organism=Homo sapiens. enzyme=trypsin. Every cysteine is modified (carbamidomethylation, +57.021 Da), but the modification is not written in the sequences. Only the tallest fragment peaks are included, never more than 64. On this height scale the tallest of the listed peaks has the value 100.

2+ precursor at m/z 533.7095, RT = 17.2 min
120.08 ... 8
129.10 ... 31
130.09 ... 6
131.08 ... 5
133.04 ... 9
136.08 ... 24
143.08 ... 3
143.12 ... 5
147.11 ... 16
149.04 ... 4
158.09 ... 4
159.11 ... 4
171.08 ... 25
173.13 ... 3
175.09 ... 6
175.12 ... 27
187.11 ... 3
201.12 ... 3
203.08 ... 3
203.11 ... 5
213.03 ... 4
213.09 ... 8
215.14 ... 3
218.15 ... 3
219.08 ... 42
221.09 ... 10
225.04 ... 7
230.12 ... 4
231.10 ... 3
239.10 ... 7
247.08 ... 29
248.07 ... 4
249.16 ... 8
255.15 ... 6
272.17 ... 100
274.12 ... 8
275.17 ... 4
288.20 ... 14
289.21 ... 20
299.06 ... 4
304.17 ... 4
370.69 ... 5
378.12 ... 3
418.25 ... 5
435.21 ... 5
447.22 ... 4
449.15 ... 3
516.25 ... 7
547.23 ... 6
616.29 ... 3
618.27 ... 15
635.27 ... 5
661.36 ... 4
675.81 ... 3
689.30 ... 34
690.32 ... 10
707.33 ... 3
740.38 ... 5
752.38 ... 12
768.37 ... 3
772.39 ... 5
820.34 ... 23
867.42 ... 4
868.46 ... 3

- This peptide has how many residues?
  9 residues long.

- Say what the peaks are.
  175.12	y1+ +R
272.17	y2+ +P
547.23	y4+ +CD
274.12	y4++
618.27	y5+ +A
689.30	y6+ +A
820.34	y7+ +M
247.08	b2+ +N(deam)M
378.12	b3+ +M
449.15	b4+ +A
158.09	y1-NH3+
255.15	y2-NH3+
219.08	a2+
143.08	AA internal
175.09	MA-CO internal
203.08	MA internal
213.09	DP internal
133.04	C(cam) immonium

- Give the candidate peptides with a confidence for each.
  * N(deam)MMAACDPR	almost certain

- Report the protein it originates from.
  Tubulin beta-3 chain (TUBB3, Q13509), residues 298 to 306; it is shared, with other genes numbering 8.

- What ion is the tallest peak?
  The annotation at m/z 272.17 is y2+, which stands for the last 2 residues (PR), charge 1+.

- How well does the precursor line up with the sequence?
  A theoretical m/z of 533.7094 puts the error at +0.3 ppm.